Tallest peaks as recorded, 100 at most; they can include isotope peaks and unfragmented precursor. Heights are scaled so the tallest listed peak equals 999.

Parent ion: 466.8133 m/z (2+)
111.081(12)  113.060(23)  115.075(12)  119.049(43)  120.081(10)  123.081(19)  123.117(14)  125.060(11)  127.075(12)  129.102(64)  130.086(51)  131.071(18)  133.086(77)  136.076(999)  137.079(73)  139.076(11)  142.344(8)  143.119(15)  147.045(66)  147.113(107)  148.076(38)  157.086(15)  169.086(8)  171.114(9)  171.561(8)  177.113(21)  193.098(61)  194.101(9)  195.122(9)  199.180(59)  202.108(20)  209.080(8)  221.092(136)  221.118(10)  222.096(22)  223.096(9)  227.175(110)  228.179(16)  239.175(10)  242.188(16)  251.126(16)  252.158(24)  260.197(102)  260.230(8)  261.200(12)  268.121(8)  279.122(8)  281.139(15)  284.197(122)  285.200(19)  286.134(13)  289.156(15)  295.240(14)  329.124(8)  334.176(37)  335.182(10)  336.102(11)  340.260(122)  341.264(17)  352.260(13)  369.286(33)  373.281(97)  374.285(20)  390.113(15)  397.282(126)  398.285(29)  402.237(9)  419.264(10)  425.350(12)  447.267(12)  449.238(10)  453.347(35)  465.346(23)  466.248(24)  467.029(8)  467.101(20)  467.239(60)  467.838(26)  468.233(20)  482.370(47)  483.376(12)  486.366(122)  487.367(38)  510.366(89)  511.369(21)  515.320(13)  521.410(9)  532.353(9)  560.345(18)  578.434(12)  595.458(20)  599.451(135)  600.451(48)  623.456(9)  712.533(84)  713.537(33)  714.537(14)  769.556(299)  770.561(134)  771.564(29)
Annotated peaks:
147.113	y1
260.197	y2
373.281	y3
486.366	y4
599.451	y5
712.533	y6
769.556	y7
221.092	b2
334.176	b3
560.345	b5
129.102	y1-H2O
130.086	y1-NH3
242.188	y2-H2O
193.098	a2
532.353	a5
143.119	int GL-CO
171.114	int GL
199.180	int LL-CO
227.175	int LL
284.197	int GLL
340.260	int LLL
397.282	int GLLL
453.347	int LLLL
136.076	immonium Y
137.079	immonium Y M+1
194.101	a2 M+1
222.096	b2 M+1
228.179	int LL M+1
261.200	y2 M+1
285.200	int GLL M+1
335.182	b3 M+1
341.264	int LLL M+1
374.285	y3 M+1
398.285	int GLLL M+1
487.367	y4 M+1
600.451	y5 M+1
713.537	y6 M+1
714.537	y6 M+2
770.561	y7 M+1
771.564	y7 M+2
Hits:
  YGLLLLLK [very strong, 99%]
PTMs: none
Formula: C47H81N9O10
Error: +1.5 ppm
Bond coverage: 7 of 7
Order taken from the database: none

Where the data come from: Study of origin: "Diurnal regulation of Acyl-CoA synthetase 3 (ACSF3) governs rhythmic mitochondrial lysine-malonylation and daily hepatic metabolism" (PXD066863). The analysed material came from Mus musculus. The study asks how the mitochondrial enzyme ACSF3 drives daily rhythms of protein lysine malonylation and hepatic metabolism. Livers from control shRNA and Acsf3 knockdown mice were collected around the clock, spiked with a common heavy SILAC liver reference, and malonylated peptides were enriched and quantified. Experimental condition: material: liver; genotype: Acsf3 knockdown (sh-Acsf3); time: 21 hour; extract: anti-malonyl-lysine antibody enrichment; spike-in: heavy SILAC liver reference mix. Cleavage enzyme: trypsin. Data were collected with HCD fragmentation on Orbitrap Exploris 480.